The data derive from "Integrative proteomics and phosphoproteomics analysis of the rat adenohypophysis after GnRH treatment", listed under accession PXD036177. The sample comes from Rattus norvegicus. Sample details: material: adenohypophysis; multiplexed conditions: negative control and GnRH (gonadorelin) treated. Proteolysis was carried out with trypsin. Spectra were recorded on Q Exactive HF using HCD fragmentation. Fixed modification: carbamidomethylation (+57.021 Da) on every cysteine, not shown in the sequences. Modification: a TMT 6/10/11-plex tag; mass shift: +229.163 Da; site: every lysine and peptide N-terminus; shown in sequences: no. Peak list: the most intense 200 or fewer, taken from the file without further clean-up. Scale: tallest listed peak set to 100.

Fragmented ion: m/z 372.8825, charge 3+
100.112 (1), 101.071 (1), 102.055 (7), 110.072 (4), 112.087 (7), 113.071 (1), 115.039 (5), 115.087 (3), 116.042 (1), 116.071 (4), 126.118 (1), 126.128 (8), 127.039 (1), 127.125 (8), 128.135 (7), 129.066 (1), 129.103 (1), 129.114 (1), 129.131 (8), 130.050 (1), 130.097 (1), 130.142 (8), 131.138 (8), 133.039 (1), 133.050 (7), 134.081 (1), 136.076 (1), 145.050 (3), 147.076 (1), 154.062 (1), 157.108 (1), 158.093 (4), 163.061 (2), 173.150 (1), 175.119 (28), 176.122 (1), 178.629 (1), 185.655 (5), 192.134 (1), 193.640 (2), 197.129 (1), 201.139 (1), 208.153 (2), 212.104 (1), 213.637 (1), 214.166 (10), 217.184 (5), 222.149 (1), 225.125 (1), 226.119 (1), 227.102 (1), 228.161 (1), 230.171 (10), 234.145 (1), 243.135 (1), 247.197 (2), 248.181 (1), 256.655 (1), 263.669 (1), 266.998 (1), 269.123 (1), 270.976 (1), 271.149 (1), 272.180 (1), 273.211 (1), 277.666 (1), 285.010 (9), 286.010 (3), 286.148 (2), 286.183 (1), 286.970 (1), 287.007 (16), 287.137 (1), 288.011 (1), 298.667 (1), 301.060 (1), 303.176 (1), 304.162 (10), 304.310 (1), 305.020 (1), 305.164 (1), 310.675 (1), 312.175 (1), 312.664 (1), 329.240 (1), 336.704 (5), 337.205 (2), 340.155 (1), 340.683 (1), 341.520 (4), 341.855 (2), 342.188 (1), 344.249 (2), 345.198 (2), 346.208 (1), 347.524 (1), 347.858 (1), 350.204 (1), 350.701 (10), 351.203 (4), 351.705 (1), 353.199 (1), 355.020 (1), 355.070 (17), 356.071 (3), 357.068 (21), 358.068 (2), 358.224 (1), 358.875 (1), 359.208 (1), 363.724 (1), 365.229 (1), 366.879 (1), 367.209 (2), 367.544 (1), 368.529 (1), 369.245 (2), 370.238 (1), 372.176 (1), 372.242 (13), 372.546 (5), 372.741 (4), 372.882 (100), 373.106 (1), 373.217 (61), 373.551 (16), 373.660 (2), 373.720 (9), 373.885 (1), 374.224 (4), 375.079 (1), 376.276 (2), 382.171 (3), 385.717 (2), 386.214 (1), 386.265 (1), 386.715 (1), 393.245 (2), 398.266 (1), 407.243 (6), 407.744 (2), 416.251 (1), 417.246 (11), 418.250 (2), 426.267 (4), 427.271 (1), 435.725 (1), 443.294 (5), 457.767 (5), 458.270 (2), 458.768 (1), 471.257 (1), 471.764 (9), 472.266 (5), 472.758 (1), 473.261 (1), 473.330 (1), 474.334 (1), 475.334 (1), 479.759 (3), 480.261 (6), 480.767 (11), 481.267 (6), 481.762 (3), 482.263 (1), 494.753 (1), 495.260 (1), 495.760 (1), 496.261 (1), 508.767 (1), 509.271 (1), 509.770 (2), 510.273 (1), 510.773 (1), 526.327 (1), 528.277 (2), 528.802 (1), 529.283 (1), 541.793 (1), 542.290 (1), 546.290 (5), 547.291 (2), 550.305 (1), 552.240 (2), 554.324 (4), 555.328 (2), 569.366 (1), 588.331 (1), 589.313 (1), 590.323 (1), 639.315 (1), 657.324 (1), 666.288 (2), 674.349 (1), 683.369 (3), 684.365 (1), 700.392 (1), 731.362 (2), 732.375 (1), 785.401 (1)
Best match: RGQELER 99%
Elemental formula: C43[13C]4H82N15[15N]O15
Calculated monoisotopic mass: 1115.6250 Da
Precursor mass error: +0.6 ppm
Intensity explained: 55%
Backbone bonds with an ion: 6 of 6
Labelled peaks:
* 372.88 = precursor(3+)
* 373.22 = precursor(3+) isotope
* 175.12 = y1
* 373.55 = precursor(3+) 2nd isotope
* 417.25 = y3
* 350.70 = b4(2+)
* 230.17 = intact tag
* 304.16 = y2
* 471.76 = b6(2+)
* 127.13 = reporter ion
* 126.13 = reporter ion
* 131.14 = reporter ion
* 129.13 = reporter ion
* 130.14 = reporter ion
* 102.06 = immonium E
* 128.14 = reporter ion
* 112.09 = immonium R-NH3
* 407.24 = b5(2+)
* 546.29 = y4
* 443.29 = b2
* 472.27 = b6(2+) isotope
* 426.27 = b2-NH3
* 351.20 = b4(2+) isotope
* 554.32 = b3-NH3
* 158.09 = y1-NH3
* 683.37 = b4-NH3
* 528.28 = y4-H2O
* 407.74 = b5(2+) isotope
* 193.64 = b1(2+)
* 367.21 = precursor-NH3(3+)
* 286.15 = y2-H2O
* 731.36 = y6
* 547.29 = y4 isotope
* 418.25 = y3 isotope
* 555.33 = b3-NH3 isotope
* 176.12 = y1 isotope
* 222.15 = b2(2+)
* 657.32 = y5-NH3
* 287.14 = y2-NH3
* 101.07 = immonium Q
* 366.88 = precursor-H2O(3+)
* 427.27 = b2-NH3 isotope
* 373.89 = precursor(3+) 3rd isotope
* 372.18 = int ELE
* 367.54 = precursor-NH3(3+) isotope
* 674.35 = y5
* 277.67 = b3-NH3(2+)
* 529.28 = y4-H2O isotope
* 286.18 = b3(2+)
* 700.39 = b4
* 126.12 = reporter ion
* 213.64 = b2-NH3(2+)
* 157.11 = y1-H2O
* 305.16 = y2 isotope
* 351.71 = b4(2+) 2nd isotope
* 129.11 = immonium R